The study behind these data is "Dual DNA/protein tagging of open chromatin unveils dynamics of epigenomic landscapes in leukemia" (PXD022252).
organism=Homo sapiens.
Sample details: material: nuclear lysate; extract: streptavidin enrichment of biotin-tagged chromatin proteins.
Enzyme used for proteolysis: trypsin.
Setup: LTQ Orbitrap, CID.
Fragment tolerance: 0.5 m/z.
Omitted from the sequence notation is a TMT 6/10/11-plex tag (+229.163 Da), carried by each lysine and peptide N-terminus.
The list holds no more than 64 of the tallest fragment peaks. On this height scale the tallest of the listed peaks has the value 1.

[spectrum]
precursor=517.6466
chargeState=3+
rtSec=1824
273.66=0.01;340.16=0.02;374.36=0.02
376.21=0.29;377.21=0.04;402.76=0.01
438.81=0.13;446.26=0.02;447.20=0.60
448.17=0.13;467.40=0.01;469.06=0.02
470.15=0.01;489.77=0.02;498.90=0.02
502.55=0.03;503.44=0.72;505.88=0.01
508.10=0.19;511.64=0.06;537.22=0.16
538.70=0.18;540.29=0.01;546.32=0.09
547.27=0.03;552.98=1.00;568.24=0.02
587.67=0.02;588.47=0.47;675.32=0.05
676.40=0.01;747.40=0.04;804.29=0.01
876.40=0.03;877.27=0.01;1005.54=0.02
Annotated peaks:
| m/z | ion |
|---|---|
| 376.21 | y(1) |
| 447.20 | y(2) |
| 546.32 | y(3) |
| 675.32 | y(4) |
| 508.10 | y(7)(2+) |
| 537.22 | b(3) |
| 747.40 | b(5) |
| 374.36 | b(5)(2+) |
| 876.40 | b(6) |
| 438.81 | b(6)(2+) |
| 503.44 | b(7)(2+) |
| 552.98 | b(8)(2+) |
| 588.47 | b(9)(2+) |
| 511.64 | precursor-H2O(3+) |
| 377.21 | y(1) iso1 |
| 448.17 | y(2) iso1 |
| 547.27 | y(3) iso1 |
| 676.40 | y(4) iso1 |
| 877.27 | b(6) iso1 |
Top hit: HGIPLEEVAK
How sure: 99%
Mods: only the fixed ones; Theoretical neutral mass: 1549.9234 Da; Precursor error: -3.5 ppm; Cleavages seen: 6 of 9; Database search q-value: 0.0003; Protein: Non-receptor tyrosine-protein kinase TYK2 (TYK2, P29597); Position in protein: 198-207; Taxon: Homo sapiens; Measured neutral mass: 1549.918 Da